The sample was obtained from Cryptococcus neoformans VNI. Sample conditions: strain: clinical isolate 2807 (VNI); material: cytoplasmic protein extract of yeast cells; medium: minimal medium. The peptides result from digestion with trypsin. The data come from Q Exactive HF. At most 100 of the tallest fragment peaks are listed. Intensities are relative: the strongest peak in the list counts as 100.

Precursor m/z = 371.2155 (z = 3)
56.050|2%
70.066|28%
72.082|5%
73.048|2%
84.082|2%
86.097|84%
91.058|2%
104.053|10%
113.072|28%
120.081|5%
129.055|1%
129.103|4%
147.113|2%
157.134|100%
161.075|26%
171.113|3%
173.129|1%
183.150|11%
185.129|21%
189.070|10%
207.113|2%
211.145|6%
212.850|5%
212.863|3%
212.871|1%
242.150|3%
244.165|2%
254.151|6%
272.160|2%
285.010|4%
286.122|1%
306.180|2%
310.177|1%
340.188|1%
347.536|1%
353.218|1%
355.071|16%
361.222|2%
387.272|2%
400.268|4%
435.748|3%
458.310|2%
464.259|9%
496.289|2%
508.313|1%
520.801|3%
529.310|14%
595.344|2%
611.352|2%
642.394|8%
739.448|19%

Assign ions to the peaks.
y1 at 147.113, y2 at 244.165, y3 at 400.268, y4 at 529.310, y5 at 642.394, y6 at 739.448, y7²⁺ at 435.748, y8²⁺ at 464.259, y9²⁺ at 520.801, y9³⁺ at 347.536, b2 at 185.129, b3 at 242.150, y1-H2O at 129.103, y6-H2O²⁺ at 361.222, a2 at 157.134, GM-CO internal at 161.075, LG internal at 171.113, PL-CO internal at 183.150, GM internal at 189.070, PL internal at 211.145, GMP internal at 286.122, PLE internal at 340.188, PLER internal at 496.289, imm P at 70.066, imm K-NH3 at 84.082, imm L/I at 86.097, imm M at 104.053

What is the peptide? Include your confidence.
ALGMPLERPK
Reliability: 99%